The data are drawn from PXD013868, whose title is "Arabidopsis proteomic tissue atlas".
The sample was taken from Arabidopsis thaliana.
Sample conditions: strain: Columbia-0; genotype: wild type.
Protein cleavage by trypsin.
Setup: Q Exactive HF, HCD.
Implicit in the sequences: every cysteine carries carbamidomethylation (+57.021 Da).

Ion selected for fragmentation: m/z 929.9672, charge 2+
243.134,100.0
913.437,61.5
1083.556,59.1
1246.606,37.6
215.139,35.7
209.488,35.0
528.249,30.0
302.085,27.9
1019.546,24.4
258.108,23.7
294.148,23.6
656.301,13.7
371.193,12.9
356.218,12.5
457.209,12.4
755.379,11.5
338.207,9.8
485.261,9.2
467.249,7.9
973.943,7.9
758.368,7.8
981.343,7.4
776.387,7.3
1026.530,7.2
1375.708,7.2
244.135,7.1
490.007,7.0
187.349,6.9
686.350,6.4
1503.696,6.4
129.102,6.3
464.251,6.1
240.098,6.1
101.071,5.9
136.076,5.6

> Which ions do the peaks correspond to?
y2: 294.148
y3: 457.209
y4: 528.249
y5: 656.301
y6: 755.379
y8: 913.437
y9: 1026.530
y10: 1083.556
y11: 1246.606
y13: 1503.696
b2: 243.134
b3: 356.218
b4: 485.261
b6: 776.387
y1-H2O: 129.102
y4-CH4SO: 464.251
y10-CH4SO: 1019.546
b3-H2O: 338.207
b4-H2O: 467.249
b6-H2O: 758.368
a2: 215.139
internal-EQ-H2O: 240.098
internal-EQ: 258.108
internal-IEQ: 371.193
immonium Q: 101.071
immonium Y: 136.076

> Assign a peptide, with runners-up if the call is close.
ELIEQYGLGTVQAYM[Oxidation]K
Estimated confidence: 0.99
Lower-ranked matches: -

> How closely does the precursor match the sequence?
The error is +0.9 ppm, given a calculated m/z of 929.9664.

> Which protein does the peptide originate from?
5-oxoprolinase 1 (OXP1, Q9FIZ7), residues 942 to 957; it is shared, with other genes numbering 4.